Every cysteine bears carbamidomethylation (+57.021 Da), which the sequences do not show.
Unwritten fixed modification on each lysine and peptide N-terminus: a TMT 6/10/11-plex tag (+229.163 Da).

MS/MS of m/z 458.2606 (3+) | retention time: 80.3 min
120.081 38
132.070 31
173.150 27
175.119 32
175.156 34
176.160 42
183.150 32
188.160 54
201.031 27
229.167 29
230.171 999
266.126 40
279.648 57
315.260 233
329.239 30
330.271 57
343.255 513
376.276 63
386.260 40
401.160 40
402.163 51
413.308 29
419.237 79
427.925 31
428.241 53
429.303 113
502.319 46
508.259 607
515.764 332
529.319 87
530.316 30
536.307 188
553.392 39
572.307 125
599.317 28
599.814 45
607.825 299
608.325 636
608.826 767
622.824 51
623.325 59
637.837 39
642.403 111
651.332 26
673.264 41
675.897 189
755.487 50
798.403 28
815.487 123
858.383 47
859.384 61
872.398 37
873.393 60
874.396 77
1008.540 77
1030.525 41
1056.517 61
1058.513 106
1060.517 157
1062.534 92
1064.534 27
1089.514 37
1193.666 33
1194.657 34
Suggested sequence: no reliable match
Observed mass: 1371.760 Da

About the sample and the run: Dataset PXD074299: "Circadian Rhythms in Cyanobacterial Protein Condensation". The sample was sourced from Synechococcus elongatus PCC 7942 = FACHB-805. Conditions of this sample: strain: PCC 7942; time: dusk; extract: insoluble pellet fraction. The proteins underwent trypsin digestion. Data were collected with HCD fragmentation on Orbitrap Fusion Lumos.